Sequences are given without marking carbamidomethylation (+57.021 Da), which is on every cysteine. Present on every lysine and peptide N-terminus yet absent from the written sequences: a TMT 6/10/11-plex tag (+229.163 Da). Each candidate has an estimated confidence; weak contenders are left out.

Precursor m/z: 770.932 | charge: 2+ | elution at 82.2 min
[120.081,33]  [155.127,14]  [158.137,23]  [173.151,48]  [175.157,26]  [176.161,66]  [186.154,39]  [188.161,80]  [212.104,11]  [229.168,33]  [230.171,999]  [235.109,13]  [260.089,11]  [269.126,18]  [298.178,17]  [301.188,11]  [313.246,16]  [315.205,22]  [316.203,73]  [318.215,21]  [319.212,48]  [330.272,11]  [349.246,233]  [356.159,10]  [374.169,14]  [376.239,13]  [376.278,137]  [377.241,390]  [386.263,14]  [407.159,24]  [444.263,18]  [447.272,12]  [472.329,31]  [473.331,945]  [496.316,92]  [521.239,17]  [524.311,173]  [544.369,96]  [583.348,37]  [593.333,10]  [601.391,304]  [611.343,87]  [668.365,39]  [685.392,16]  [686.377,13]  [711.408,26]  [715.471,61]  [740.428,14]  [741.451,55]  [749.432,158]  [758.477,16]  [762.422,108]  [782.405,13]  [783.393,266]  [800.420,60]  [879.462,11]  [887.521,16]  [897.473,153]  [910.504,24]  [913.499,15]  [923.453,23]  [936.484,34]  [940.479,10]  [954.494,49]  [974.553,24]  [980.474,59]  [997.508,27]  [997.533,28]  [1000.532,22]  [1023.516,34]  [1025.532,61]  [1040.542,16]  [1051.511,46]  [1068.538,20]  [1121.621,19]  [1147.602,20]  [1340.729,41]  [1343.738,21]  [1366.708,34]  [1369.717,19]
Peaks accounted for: y1 +K at 376.28, y2 +P at 473.33, y3 +A at 544.37, y4 +G at 601.39, y5 +R(cit) at 758.48, b1 +F at 377.24, b2 +F at 524.31, b3 +S at 611.34, b4 +G at 668.37, b5 +D at 783.39, b6 +R(cit) at 940.48, b7 +G at 997.51, b8 +A at 1068.54, y5-NH3 at 741.45, y7-NH3 at 913.50, y8-NH3 at 1000.53, y9-NH3 at 1147.60, b3-H2O at 593.33, b6-NH3 at 923.45, b7-NH3 at 980.47, b8-NH3 at 1051.51, a1 at 349.25, a2 at 496.32, a3 at 583.35, a8 at 1040.54, p-NH3++ at 762.42, FS internal at 235.11, SGD internal at 260.09, FSGD internal at 407.16, Imm-F at 120.08, intact tag at 230.17
Shortlist:
1. FFSGDR(cit)GAPK (0.90)
PTMs: citrullination on R6 | Elemental formula: C65[13C]8H111N15[15N]2O19 | Monoisotopic mass: 1539.8451 Da | Share of listed intensity explained: 73% | Bonds covered: 9 of 9 | Protein's organism: Mus musculus | Order not shown by the fragments: none

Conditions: The origin of the sample is Mus musculus. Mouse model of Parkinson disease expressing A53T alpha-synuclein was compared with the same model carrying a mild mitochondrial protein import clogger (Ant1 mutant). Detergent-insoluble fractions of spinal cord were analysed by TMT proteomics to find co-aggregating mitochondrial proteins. Sample details: material: spinal cord, Triton X-100 insoluble fraction; extract: 0.5% Triton X-100 insoluble fraction. Protease used: trypsin. Source instrument: Orbitrap Fusion Lumos.